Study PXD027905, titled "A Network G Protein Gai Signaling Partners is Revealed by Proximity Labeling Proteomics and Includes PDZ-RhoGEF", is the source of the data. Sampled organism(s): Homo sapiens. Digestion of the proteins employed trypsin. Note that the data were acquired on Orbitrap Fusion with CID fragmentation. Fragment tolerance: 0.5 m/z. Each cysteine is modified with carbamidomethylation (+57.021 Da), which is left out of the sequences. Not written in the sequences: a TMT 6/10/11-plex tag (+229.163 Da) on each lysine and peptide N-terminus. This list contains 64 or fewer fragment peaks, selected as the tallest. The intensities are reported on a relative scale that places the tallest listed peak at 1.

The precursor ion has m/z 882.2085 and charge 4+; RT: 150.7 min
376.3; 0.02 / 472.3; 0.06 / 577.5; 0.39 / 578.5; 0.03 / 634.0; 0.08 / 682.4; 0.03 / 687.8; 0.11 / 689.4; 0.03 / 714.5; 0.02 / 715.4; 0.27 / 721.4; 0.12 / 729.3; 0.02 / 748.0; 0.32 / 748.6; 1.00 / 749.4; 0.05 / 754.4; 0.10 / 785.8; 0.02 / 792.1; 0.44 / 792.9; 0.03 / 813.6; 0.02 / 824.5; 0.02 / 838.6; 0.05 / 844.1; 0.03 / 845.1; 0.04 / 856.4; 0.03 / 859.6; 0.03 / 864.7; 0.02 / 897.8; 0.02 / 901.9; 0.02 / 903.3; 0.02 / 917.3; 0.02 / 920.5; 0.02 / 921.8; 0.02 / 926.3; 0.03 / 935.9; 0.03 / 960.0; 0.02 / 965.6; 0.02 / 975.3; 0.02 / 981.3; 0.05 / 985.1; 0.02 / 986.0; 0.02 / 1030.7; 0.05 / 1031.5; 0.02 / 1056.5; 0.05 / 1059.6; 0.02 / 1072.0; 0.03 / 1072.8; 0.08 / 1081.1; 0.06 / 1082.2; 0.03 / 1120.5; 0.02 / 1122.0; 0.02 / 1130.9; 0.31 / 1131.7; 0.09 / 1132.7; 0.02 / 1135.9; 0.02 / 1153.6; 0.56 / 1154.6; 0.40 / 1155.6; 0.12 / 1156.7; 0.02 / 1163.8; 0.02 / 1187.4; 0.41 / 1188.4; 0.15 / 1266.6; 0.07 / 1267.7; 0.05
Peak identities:
y4: 472.3
y9: 1056.5
y10 +P: 1153.6
y10 2+: 577.5
y11 +L: 1266.6
y11 2+: 634.0
b13 2+: 859.6
b15 2+ +DQ: 981.3
b16 2+ +V: 1030.7
b17 2+ +T: 1081.1
b18 2+ +V: 1130.9
b19 2+ +L: 1187.4
y10 13C: 1154.6
y11 13C: 1267.7
Best hit: DRNDLLSGIDEFLDQVTVLPPGEWDPSIR
Estimated probability: 90%
Alternative assignments: none close
Mods: only the fixed ones
Molecular formula: C154[13C]4H246N39[15N]O51
Calculated monoisotopic mass: 3524.7990 Da
Bond coverage: 8 of 28
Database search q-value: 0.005
Residues whose order the peaks leave open: D1-L13, D14-Q15, P21-D25, P26-R29